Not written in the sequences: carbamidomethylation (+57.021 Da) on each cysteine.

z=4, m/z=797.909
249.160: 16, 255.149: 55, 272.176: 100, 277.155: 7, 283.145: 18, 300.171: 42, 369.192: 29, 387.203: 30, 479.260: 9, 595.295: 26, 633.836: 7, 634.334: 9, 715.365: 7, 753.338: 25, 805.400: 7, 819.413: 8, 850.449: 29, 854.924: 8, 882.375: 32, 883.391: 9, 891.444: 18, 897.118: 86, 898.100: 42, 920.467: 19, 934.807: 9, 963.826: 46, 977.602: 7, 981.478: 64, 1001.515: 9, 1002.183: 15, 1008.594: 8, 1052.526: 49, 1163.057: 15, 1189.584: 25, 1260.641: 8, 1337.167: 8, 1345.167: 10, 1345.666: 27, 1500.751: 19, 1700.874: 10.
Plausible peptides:
#1 WLSLPGETRPLILCEYAHAMGNSLGGFAK (very likely, 90%)
Modified residues: only the fixed ones; Theoretical neutral mass: 3187.5947 Da; Bonds covered: 10 of 28; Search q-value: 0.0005; Protein match: Beta-galactosidase (lacZ, P00722); Location: 524-552; Organism: Escherichia coli; Order not fixed by the main ion series: P5-Y16, G21-L24, G25-K29
Fragment annotation: y5 479.26, y9 850.45, y10 981.48, y11 1052.53, y12 1189.58, y12++ 595.30, y13 1260.64, y25++ 1345.17, y25+++ 897.12, y26+++ 934.81, y27+++ 963.83, y28+++ 1001.52, b2 300.17, b3 387.20, b3-H2O 369.19, a2 272.18, y25++ iso1 1345.67

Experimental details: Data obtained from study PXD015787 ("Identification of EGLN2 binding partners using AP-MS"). The material is from Homo sapiens. Recorded for this sample: material: cell lysate GST pull-down; extract: GST affinity purification, tryptic peptides. The peptides come from proteins digested with trypsin. Mass spectrometer: Q Exactive. Fragmentation method: HCD.